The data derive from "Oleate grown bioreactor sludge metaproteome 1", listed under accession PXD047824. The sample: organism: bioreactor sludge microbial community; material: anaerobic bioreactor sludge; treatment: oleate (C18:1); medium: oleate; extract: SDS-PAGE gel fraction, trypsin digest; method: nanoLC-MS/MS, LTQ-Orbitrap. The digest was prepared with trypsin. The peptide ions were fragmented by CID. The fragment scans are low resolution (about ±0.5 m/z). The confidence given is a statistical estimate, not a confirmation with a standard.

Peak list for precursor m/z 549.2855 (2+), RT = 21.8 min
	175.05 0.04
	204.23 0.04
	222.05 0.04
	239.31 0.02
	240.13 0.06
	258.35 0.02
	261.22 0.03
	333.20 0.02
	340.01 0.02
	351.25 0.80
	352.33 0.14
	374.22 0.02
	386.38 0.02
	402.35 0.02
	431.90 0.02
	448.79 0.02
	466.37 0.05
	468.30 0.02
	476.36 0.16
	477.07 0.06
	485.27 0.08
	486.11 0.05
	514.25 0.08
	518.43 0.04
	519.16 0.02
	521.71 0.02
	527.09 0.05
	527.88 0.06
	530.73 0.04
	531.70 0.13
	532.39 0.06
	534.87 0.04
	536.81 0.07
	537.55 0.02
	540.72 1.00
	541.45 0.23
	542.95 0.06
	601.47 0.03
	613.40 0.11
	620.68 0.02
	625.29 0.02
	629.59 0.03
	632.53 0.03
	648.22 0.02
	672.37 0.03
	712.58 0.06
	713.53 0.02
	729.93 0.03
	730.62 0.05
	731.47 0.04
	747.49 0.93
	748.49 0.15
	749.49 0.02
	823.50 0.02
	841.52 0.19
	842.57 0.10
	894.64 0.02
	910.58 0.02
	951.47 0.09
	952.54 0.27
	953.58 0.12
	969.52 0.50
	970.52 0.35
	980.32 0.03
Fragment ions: y2 (204.23); y3 (351.25); y4 (466.37); y5 (613.40); y6 (712.58); y7 (841.52); y8 (969.52); b3 (386.38); b5 (632.53); b6 (747.49); b7 (894.64); b8 (951.47); y7-H2O (823.50); y8-NH3 (952.54); b2-H2O (239.31); b2-NH3 (240.13); b4-NH3 (468.30); b8++ or y8-H2O++ (476.36); b4 or y8++ (485.27); prec-H2O++ (540.72); y3 13C (352.33); y6 13C (713.53); b6 13C (748.49); y7 13C (842.57); y8-NH3 13C (953.58); y8 13C (970.52)
First choice: KQEVFDFGK [99%]
Modified residues: none
Calculated mass: 1096.5553 Da
Observed mass: 1096.556 Da